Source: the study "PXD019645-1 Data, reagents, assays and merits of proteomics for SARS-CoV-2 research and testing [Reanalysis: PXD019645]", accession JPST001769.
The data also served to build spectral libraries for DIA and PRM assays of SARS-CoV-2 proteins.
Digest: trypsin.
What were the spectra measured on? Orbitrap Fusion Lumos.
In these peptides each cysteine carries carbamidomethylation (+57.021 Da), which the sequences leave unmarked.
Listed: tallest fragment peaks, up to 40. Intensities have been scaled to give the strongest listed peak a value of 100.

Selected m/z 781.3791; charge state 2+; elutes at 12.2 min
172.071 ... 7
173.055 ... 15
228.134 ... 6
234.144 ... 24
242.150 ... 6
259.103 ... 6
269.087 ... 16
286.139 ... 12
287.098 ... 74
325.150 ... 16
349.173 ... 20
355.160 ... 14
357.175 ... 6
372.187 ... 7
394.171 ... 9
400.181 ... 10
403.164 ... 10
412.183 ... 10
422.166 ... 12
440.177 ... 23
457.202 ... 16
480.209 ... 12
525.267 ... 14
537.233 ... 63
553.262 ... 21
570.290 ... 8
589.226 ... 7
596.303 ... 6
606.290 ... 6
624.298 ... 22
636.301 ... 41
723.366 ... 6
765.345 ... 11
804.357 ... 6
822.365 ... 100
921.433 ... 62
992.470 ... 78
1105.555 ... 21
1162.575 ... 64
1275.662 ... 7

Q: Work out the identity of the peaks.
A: 822.365 y8, 992.470 y10, 287.098 b3, 1162.575 y12, 537.233 y5, 921.433 y9, 636.301 y6, 234.144 y2, 440.177 b5-NH3, 624.298 b7-NH3, 553.262 b6-NH3, 1105.555 y11, 349.173 y3, 457.202 b5, 269.087 b3-H2O, 173.055 b2, 480.209 y4, 286.139 int(VGE), 765.345 y7, 400.181 b4, 403.164 int(VGMD), 570.290 b6, 172.071 int(GN), 372.187 a4, 1275.662 y13, 804.357 y8-H2O, 723.366 b8-NH3, 228.134 int(NL), 357.175 int(AVGE), 242.150 int(GLA), 259.103 a3

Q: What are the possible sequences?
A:
1. DGNLGLAVGEVGMDSK - 99%